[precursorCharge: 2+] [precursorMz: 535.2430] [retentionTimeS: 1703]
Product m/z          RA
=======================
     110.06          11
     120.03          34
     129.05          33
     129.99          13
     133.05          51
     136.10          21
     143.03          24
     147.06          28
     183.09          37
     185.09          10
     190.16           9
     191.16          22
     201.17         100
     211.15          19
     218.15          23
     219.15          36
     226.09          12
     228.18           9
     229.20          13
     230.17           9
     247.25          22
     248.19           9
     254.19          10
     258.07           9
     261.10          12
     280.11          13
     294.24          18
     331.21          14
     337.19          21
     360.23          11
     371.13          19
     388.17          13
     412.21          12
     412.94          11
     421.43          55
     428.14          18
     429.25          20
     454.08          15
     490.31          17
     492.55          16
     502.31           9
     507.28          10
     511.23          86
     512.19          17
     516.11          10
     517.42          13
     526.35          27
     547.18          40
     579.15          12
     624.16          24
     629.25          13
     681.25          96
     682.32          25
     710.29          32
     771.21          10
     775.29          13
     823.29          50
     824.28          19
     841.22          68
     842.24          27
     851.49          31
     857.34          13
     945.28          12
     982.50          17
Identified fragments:
ion	m/z
y1 +K	147.06
y2 +F	294.24
y3 +C[+57.0215]	454.08
y4 +G	511.23
y5 +L	624.16
y6 +G	681.25
y7 +C[+57.0215]	841.22
y7++	421.43
b2 +EV	229.20
y1-H2O	129.05
b2-H2O	211.15
b3-H2O	371.13
b4-H2O	428.14
a2	201.17
prec-H2O++	526.35
imm(F)	120.03
y4 isotope	512.19
y6 isotope	682.32
y7 isotope	842.24
Candidate: EVC[+57.0215]GLGC[+57.0215]FK
Conf.: confident
Chemical formula: C45H72N12O14S2
Calculated monoisotopic mass: 1068.4732 Da
Matched intensity: 47%
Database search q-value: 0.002
From protein: Uncharacterized protein KIAA0930 (KIAA0930, Q6ICG6)
Protein's organism: Homo sapiens
Neutral mass: 1068.471 Da
Order taken from the database: E1-V2

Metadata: The study covers Homo sapiens and Human coronavirus OC43. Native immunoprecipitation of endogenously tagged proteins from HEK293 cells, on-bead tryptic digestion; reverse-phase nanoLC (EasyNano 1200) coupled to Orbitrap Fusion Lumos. Recorded for this sample: strain: HEK293; material: cells. Proteins were digested with trypsin. Instrument and fragmentation method: Orbitrap Fusion Lumos, HCD. Expect fragment mass errors of up to 0.5 m/z.